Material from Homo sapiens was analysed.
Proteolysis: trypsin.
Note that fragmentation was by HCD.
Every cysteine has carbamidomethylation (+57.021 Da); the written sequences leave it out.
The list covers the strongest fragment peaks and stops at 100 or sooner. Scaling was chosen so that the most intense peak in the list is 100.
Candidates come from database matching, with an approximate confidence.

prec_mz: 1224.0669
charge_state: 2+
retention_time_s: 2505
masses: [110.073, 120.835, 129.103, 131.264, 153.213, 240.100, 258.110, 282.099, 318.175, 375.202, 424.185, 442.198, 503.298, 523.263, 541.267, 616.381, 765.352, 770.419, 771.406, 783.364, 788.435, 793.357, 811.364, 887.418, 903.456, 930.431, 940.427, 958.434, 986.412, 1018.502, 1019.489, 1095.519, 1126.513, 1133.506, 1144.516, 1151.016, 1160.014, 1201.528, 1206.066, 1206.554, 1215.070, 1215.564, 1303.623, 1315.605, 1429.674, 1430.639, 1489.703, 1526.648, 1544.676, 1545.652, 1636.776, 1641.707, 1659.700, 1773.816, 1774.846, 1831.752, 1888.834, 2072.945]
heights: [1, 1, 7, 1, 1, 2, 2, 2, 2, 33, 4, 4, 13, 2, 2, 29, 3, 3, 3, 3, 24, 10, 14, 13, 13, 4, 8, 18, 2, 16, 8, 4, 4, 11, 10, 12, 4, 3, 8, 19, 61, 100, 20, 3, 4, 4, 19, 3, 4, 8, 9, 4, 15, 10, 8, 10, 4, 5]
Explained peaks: 318.18: y3 +GNK | 375.20: y4 +G | 503.30: y5 +K | 616.38: y6 +L | 788.44: y8 +GD | 903.46: y9 +D | 1133.51: y11 +DD | 1303.62: y13 +GL | 1489.70: y14 +W | 1636.78: y15 +F | 1773.82: y16 +H | 887.42: y16(2+) | 1095.52: y20(2+) | 258.11: b2 +EQ | 811.36: b7 | 958.43: b8 +F | 1144.52: b9 +W | 1201.53: b10 +G | 1544.68: b13 +LDD | 1659.70: b14 +D | 1831.75: b16 +GD | 2072.95: b18 +LK | 1151.02: b21(2+) +GGN | 129.10: y1-18 | 770.42: y8-18 | 771.41: y8-17 | 240.10: b2-18 | 442.20: b4-18 | 541.27: b5-18 | 793.36: b7-18 | 940.43: b8-18 | 1126.51: b9-18 | 1641.71: b14-18 | 783.36: a7 | 1215.07: prec-18(2+) | 1215.56: prec-17(2+) | 110.07: immonium H
Suggested sequence: EQTTVDHFWGLDDDGDLKGGNK [0.99]
Elemental formula: C105H155N29O39; Theoretical neutral mass: 2446.1037 Da; Error: +6.4 ppm; Share of listed intensity explained: 82%; Backbone bonds with an ion: 14 of 21; Protein match: SUN domain-containing protein 1 (SUN1, O94901); Measured neutral mass: 2446.119 Da; Residues the ladder does not order: E1-Q2, T3-D6, G15-D16, G20-N21